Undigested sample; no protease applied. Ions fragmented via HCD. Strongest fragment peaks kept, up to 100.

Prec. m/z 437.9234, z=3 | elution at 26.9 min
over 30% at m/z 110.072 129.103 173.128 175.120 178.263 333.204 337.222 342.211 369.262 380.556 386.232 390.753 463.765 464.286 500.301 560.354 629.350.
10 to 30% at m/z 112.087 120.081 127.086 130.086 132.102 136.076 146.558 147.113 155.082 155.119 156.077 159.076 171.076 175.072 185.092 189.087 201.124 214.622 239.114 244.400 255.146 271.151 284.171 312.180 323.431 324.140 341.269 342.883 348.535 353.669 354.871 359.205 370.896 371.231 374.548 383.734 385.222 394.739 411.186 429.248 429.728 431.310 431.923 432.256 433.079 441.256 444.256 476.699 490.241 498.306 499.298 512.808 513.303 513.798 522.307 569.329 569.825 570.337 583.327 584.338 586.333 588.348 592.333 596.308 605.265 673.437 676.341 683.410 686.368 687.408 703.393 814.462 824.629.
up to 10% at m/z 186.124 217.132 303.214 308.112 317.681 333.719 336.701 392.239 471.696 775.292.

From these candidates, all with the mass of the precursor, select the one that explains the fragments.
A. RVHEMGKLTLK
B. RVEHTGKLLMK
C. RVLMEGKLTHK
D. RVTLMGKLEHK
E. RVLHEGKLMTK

Option C. Matched b and y ions stand at 2 for A, 3 for B, 12 for C, 3 for D and 3 for E.

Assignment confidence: 0.99
Assigned peaks: 110.072 = imm(H) | 112.087 = imm(R-NH3) | 120.081 = b2-NH3++ | 129.103 = y1-H2O | 130.086 = y1-NH3 | 147.113 = y1 | 284.171 = y2 | 333.204 = y6-H2O++ | 341.269 = a3 | 342.211 = y6++ | 369.262 = b3 | 385.222 = y3 | 431.923 = prec-H2O+++ | 432.256 = prec-NH3+++ | 498.306 = y4 | 500.301 = b4 | 569.329 = y10-H2O++ | 569.825 = y10-NH3++ | 583.327 = b10++ | 629.350 = b5 | 683.410 = y6 | 686.368 = b6 | 814.462 = b7